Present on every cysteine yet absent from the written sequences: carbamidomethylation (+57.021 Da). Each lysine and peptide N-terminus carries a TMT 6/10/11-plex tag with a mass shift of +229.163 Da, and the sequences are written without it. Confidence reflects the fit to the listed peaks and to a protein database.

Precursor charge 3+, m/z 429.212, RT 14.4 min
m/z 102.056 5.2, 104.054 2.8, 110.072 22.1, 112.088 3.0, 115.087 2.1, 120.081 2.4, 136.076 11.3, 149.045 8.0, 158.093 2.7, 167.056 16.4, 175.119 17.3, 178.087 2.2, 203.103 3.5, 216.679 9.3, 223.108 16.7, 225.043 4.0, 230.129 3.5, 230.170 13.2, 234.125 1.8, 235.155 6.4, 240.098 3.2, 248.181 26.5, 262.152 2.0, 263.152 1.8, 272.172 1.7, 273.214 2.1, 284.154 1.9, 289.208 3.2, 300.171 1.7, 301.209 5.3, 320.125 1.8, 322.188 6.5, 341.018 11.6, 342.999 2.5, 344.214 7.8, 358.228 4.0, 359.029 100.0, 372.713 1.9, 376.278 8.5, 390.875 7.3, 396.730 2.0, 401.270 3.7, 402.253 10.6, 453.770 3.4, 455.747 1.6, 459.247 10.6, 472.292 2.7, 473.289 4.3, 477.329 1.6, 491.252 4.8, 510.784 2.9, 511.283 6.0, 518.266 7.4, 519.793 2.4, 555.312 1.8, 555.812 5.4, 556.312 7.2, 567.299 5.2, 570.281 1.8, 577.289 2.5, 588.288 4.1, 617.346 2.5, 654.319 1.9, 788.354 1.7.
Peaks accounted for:
m/z 175.119: y1 +R
m/z 322.188: y2 +F
m/z 459.247: y3 +H
m/z 230.129: y3^2
m/z 588.288: y4 +E
m/z 567.299: b3 +SYS
m/z 158.093: y1-NH3
m/z 570.281: y4-H2O
m/z 788.354: y6-H2O
m/z 289.208: a1
m/z 102.056: immonium E
m/z 104.054: immonium M
m/z 110.072: immonium H
m/z 112.088: immonium R-NH3
m/z 120.081: immonium F
m/z 136.076: immonium Y
m/z 230.170: tag ion
Peptide call: SYSMEHFR (near certain, 99%)
Mods: only the fixed ones
Elemental formula: C54[13C]4H85N14[15N]O16S
Intensity explained: 26%
Bond coverage: 5 of 7
Protein: Pro-opiomelanocortin (Pomc, P01194)
Position in protein: 124-131
Organism: Rattus norvegicus

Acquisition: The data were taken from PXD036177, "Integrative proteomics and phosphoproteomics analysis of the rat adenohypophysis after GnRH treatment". Sample: Rattus norvegicus. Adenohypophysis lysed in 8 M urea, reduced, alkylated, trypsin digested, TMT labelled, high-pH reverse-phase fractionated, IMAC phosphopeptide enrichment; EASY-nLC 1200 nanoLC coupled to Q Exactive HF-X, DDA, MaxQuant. Sample details: material: adenohypophysis; multiplexed conditions: negative control and GnRH (gonadorelin) treated. The digest was prepared with trypsin. These are HCD spectra.